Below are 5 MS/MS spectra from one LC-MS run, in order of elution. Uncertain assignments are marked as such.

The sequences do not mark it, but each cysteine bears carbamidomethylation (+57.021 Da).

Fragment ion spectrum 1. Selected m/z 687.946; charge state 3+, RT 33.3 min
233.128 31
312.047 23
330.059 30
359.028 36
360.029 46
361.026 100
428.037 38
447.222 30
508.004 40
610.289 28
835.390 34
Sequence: YCHM(ox)ACPYGAPQYNADK
Match confidence: 60%
Neutral mass: 2060.816 Da
Peak identities:
  447.222 y4
  610.289 y5
  835.390 y7

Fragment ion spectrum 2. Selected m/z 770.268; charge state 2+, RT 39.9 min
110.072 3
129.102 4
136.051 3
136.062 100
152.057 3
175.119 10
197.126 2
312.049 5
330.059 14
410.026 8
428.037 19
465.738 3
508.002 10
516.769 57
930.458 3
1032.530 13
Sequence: no confident match
Neutral mass: 1538.521 Da

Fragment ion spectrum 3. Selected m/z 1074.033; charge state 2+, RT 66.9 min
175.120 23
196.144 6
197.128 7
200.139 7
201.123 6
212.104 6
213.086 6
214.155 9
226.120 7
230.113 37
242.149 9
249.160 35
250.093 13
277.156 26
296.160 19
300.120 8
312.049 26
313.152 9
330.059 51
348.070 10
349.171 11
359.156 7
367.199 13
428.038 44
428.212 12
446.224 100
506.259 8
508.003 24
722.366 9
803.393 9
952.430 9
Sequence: YLTQLGSGLTEFDYLPSDK
Match confidence: 90%
Neutral mass: 2146.051 Da
Peak identities:
  249.160 a2
  277.156 b2
  300.120 PSD internal
  349.171 y3
  428.212 y4-H2O
  446.224 y4
  506.259 b4
  722.366 y6
  803.393 b8-NH3

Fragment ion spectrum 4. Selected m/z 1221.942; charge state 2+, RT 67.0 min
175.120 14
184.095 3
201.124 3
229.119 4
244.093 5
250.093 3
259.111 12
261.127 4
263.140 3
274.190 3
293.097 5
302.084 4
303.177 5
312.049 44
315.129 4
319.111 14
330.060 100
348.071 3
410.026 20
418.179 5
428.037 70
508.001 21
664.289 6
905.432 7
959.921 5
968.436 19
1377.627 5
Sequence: no peptide assigned
Neutral mass: 2441.869 Da

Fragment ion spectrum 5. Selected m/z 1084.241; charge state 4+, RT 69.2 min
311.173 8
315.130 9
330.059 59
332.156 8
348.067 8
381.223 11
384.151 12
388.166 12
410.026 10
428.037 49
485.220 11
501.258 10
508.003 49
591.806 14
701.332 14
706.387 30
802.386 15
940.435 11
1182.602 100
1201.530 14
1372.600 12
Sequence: AENCILVDDSSAGAQSGIAAGM(ox)DVFYFCADPHNQPIDHPK
Match confidence: 60%
Neutral mass: 4332.935 Da
Peak identities:
  315.130 b3
  381.223 y3
  388.166 NCI internal
  591.806 y10++
  701.332 b6
  706.387 y6
  1182.602 y10

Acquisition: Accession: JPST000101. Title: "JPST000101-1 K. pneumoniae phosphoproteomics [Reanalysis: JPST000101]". Organism(s): Klebsiella pneumoniae. Sample details: extract: phosphopeptide enrichment. Proteins were cut into peptides with trypsin. Spectra were acquired on TripleTOF 5600.